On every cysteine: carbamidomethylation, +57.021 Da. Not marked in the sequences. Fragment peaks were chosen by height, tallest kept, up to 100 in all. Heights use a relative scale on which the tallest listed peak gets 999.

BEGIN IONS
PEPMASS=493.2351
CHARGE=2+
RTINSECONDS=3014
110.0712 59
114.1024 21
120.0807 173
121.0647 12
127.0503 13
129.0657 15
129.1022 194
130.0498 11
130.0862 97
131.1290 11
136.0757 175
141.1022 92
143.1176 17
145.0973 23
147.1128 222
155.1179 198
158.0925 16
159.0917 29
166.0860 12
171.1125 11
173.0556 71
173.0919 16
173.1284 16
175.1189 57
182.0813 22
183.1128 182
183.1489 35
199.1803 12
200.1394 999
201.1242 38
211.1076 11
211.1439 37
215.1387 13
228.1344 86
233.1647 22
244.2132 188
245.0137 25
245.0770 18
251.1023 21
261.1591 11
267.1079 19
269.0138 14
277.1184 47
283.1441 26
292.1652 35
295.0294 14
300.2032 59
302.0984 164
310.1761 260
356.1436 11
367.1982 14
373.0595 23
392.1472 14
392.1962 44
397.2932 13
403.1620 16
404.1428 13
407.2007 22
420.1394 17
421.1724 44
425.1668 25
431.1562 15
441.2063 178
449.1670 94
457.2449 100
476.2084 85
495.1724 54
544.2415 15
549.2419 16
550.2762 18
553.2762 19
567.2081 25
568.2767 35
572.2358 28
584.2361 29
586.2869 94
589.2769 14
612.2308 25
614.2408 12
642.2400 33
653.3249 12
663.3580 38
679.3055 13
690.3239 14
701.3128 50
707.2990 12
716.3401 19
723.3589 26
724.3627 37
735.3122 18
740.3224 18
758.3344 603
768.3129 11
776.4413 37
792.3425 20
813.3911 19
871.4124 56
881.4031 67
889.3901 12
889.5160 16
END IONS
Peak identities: 147.1128 [y1] | 310.1761 [y2] | 457.2449 [y3] | 586.2869 [y4] | 701.3128 [y5] | 758.3344 [y6] | 871.4124 [y7] | 228.1344 [b2] | 129.1022 [y1-H2O] | 130.0862 [y1-NH3] | 292.1652 [y2-H2O] | 568.2767 [y4-H2O] | 740.3224 [y6-H2O] | 211.1076 [b2-NH3] | 200.1394 [a2] | 143.1176 [int IG-CO] | 171.1125 [int IG] | 173.0556 [int GD] | 245.0770 [int DE] | 277.1184 [int EF] | 302.0984 [int GDE] | 392.1472 [int DEF] | 449.1670 [int GDEF] | 120.0807 [imm. F] | 136.0757 [imm. Y]
Likeliest peptide: NIGDEFYK 99%
Modified residues: none
Calculated mass: 984.4553 Da
Mass error: +0.4 ppm
Explained intensity: 59%
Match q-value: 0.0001
Protein: phosphatidylinositol 3-kinase (EHI_095130, C4M4S6)
Species: Entamoeba histolytica
Neutral mass: 984.456 Da

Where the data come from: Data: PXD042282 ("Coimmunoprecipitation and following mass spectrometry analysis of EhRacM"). Organism(s): Entamoeba histolytica HM-1:IMSS. Sample conditions: strain: HM-1:IMSS; material: trophozoites; genotype: empty vector (pEhEx-HA mock); treatment: DSP crosslinking; medium: BIS medium; extract: anti-HA co-immunoprecipitation eluate. Peptides were generated by digestion with trypsin. The instrument was Orbitrap Fusion Lumos.